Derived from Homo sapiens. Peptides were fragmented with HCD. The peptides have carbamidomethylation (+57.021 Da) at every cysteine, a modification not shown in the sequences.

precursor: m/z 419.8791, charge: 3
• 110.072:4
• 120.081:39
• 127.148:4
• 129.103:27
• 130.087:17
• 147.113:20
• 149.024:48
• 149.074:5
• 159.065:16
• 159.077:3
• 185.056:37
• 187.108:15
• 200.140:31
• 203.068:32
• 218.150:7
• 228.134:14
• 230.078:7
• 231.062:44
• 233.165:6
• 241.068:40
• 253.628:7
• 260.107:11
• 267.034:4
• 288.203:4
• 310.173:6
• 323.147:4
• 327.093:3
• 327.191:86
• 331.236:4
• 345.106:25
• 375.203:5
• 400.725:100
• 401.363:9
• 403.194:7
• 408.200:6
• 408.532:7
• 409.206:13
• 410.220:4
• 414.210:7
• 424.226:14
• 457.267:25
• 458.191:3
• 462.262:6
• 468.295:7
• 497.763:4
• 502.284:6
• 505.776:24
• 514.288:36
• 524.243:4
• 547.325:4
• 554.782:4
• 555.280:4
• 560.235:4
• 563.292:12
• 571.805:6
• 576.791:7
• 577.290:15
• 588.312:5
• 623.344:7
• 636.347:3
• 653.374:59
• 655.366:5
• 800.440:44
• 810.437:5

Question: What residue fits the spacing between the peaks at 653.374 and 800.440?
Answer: The interval measures 147.066 and matches phenylalanine (F), residue mass 147.068.

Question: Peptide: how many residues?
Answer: It contains 11 residues.

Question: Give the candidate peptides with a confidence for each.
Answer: DDNLFGQHLAK (99%)

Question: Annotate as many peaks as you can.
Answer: 110.072 -> imm. H; 120.081 -> imm. F; 129.103 -> y1-H2O; 130.087 -> y1-NH3; 147.113 -> y1; 200.140 -> y2-H2O; 203.068 -> a2; 218.150 -> y2; 228.134 -> int. NL; 230.078 -> int. DN; 231.062 -> b2; 323.147 -> int. GQH; 327.093 -> b3-H2O; 327.191 -> y6(2+); 331.236 -> y3; 345.106 -> b3; 375.203 -> int. NLF; 400.725 -> y7(2+); 414.210 -> precursor-NH3(3+); 457.267 -> y8(2+); 458.191 -> b4; 468.295 -> y4; 505.776 -> y9-NH3(2+); 514.288 -> y9(2+); 563.292 -> y10-NH3(2+); 571.805 -> y10(2+); 636.347 -> y6-NH3; 653.374 -> y6; 800.440 -> y7

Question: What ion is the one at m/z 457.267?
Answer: For m/z 457.267, the assignment is y8(2+): the last 8 residues (LFGQHLAK), charge 2+.

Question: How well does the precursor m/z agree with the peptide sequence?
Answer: From the calculated m/z, 419.8789, an error of +0.4 ppm follows.

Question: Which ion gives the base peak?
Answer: The ion observed at m/z 400.725 is y7(2+). It represents the last 7 residues (FGQHLAK), charge 2+.